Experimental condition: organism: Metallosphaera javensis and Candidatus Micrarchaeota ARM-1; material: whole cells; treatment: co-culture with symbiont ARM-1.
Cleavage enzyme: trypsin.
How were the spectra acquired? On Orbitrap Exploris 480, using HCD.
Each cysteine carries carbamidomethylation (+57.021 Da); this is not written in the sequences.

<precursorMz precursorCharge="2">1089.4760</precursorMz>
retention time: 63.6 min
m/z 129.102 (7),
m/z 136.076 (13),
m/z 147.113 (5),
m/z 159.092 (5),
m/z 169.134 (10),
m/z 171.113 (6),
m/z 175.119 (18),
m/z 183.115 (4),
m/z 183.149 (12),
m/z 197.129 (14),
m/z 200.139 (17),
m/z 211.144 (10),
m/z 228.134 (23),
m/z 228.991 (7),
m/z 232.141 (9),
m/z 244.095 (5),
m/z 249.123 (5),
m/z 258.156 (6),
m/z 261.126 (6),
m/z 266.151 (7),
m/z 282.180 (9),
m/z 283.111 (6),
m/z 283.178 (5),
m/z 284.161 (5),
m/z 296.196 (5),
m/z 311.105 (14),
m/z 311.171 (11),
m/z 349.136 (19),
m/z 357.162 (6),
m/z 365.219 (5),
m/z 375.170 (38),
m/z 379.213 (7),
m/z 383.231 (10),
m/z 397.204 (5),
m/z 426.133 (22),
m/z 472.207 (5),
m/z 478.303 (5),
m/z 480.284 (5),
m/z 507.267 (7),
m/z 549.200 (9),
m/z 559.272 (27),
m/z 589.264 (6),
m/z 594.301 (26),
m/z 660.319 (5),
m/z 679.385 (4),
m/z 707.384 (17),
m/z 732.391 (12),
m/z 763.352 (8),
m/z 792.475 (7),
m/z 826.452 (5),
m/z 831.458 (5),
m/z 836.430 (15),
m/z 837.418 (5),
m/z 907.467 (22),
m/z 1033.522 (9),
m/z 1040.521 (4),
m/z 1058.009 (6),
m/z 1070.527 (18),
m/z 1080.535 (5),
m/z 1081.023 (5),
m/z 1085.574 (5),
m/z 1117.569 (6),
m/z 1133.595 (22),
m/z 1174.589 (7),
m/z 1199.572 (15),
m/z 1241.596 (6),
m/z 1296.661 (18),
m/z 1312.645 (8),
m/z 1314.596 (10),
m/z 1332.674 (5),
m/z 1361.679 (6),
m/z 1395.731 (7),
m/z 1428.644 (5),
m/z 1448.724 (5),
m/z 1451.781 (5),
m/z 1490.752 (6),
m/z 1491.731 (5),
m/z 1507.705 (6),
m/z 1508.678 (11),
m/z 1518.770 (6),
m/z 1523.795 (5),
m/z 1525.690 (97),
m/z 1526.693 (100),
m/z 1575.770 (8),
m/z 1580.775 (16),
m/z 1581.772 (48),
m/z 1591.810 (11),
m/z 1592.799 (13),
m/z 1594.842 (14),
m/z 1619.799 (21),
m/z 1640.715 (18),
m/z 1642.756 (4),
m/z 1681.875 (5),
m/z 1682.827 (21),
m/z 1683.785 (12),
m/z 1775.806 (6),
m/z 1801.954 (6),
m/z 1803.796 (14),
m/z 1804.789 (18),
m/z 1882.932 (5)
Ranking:
- NLM(ox)YDPNDEYAELSQFGR	probable, 90%
- NLM(ox)YDPNDEYAEISQFGR	outside chance, 10%
Mods: oxidation on M3
Elemental formula: C94H136N24O34S
Error: +0.1 ppm
Intensity explained: 47%
Peak annotations (top candidate): 136.076: imm Y, 175.119: y1, 200.139: a2, 228.134: b2, 232.141: y2, 311.171: b3-CH4SO, 357.162: b3-H2O, 375.170: b3, 379.213: y3, 426.133: int M(ox)YD, 507.267: y4, 589.264: b5-CH4SO, 594.301: y5, 707.384: y6, 763.352: y13^2, 836.430: y7, 907.467: y8, 1070.527: y9, 1199.572: y10, 1314.596: y11, 1428.644: y12, 1508.678: y13-NH3, 1525.690: y13, 1526.693: y13+i, 1640.715: y14, 1803.796: y15, 1804.789: y15+i